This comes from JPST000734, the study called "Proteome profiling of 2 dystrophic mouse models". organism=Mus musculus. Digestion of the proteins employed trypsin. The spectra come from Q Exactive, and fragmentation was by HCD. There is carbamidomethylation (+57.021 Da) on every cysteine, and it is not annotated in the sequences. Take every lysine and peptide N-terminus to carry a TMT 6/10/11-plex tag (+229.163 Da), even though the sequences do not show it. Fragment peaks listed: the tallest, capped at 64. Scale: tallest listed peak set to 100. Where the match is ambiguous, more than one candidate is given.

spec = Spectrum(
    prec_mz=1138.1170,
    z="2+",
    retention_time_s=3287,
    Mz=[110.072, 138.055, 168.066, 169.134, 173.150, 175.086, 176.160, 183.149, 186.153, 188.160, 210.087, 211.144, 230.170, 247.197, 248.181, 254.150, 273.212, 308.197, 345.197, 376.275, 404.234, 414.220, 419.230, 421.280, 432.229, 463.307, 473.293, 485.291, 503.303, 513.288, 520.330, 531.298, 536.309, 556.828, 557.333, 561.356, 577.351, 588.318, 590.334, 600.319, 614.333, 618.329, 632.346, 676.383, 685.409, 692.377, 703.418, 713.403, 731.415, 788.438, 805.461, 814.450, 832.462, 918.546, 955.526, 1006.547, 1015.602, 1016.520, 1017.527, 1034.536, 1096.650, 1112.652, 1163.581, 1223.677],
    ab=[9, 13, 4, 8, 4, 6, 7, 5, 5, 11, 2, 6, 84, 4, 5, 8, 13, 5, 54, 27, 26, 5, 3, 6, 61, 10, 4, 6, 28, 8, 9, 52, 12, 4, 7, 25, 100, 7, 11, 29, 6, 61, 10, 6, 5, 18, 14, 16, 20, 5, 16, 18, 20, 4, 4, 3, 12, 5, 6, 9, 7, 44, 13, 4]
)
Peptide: DSVSITW(+15.99)EPPLLDGGSK
P(correct): 0.90
Other possibilities: nothing close
Mods: oxidation on W7; Elemental formula: C96[13C]8H165N21[15N]2O33; Precursor mass error: +2.0 ppm; Share of listed intensity explained: 81%; Bond coverage: 16 of 16; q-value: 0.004; Observed mass: 2274.219 Da; Residues the ladder does not order: none
Annotation: 376.28 is y1; 463.31 is y2; 520.33 is y3; 577.35 is y4; 692.38 is y5; 805.46 is y6; 918.55 is y7; 1015.60 is y8; 1112.65 is y9; 556.83 is y9^2; 345.20 is b1; 432.23 is b2; 531.30 is b3; 618.33 is b4; 731.42 is b5; 832.46 is b6; 1034.54 is b7; 1163.58 is b8; 788.44 is y6-NH3; 1223.68 is y10-H2O; 414.22 is b2-H2O; 513.29 is b3-H2O; 600.32 is b4-H2O; 713.40 is b5-H2O; 814.45 is b6-H2O; 1016.52 is b7-H2O; 404.23 is a2; 503.30 is a3; 590.33 is a4; 703.42 is a5; 1006.55 is a7; 183.15 is int(PL-CO); 211.14 is int(PL); 308.20 is int(PPL); 421.28 is int(PPLL); 536.31 is int(PPLLD); 230.17 is cleaved tag; 1017.53 is b7-H2O+i